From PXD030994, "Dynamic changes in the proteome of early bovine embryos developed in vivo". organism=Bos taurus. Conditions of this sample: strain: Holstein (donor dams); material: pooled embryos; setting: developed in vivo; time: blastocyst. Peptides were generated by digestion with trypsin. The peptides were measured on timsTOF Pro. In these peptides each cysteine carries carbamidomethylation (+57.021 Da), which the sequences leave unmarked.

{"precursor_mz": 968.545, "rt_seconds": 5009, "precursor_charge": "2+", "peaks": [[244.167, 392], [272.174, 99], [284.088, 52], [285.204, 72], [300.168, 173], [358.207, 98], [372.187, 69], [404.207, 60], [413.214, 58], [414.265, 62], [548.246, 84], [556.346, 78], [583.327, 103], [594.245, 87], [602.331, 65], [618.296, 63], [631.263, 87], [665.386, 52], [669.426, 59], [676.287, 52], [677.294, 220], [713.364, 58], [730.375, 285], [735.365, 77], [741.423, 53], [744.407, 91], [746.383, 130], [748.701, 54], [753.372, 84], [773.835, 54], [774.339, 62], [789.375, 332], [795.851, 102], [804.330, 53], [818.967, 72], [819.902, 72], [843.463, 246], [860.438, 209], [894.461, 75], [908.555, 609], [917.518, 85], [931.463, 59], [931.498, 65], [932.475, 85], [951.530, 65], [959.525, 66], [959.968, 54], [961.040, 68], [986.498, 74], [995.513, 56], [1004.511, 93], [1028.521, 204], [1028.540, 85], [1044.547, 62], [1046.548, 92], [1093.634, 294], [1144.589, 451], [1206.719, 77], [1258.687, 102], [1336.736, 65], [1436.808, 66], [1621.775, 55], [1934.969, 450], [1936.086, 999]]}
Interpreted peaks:
  244.167 y2 +PK
  358.207 y3 +N
  556.346 y5 +VV
  669.426 y6 +I
  908.555 y9 +PAA
  1093.634 y11 +GQ
  1206.719 y12 +L
  1436.808 y14 +TE
  818.967 y16^2+ +IS
  300.168 b2 +WL
  730.375 b6
  843.463 b7 +L
  1028.540 b9 +GQ
  583.327 b5-H2O
  272.174 a2
  1936.086 prec
Plausible peptides:
- WLISTELGQPAAIVVNPK | 99%
Formula: C90H146N22O25 | Theoretical neutral mass: 1935.0829 Da | Backbone bonds with an ion: 9 of 17 | Precursor neutral mass: 1935.075 Da